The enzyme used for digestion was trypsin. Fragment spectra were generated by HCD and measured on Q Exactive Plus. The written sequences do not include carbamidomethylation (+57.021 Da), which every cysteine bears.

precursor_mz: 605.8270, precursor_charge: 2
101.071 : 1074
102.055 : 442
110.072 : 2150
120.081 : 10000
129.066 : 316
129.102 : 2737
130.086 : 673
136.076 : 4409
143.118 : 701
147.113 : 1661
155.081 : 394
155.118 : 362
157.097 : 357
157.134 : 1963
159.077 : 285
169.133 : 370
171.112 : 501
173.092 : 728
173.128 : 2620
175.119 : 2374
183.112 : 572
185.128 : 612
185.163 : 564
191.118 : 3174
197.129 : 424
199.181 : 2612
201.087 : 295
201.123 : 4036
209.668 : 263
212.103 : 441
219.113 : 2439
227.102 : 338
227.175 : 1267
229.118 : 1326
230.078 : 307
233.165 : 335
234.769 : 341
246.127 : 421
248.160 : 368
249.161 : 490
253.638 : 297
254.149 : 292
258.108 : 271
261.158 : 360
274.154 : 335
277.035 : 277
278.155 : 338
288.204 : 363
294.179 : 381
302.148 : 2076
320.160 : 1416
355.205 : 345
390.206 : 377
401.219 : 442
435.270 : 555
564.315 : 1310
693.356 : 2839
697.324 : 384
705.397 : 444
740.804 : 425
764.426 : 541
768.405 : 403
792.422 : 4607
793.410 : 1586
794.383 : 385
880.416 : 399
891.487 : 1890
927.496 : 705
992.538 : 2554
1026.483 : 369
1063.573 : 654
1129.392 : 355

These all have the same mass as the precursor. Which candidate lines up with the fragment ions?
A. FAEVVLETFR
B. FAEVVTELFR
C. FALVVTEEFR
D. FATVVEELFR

FATVVEELFR, labeled D. Counting the matched b and y ions gives 5 for A, 7 for B, 4 for C and 10 for D.

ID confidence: 99%
Explained peaks:
E immonium 102.055
F immonium 120.081
internal AT-H2O 155.081
internal AT 173.092
internal TV-CO 173.128
y1 175.119
internal TV-H2O 183.112
a2 191.118
internal TV 201.123
b2 219.113
internal VE 229.118
internal LF-CO 233.165
internal LF 261.158
b3-H2O 302.148
b3 320.160
b4-H2O 401.219
y3 435.270
y4 564.315
y5 693.356
y6 792.422
y7 891.487
y8 992.538
y9 1063.573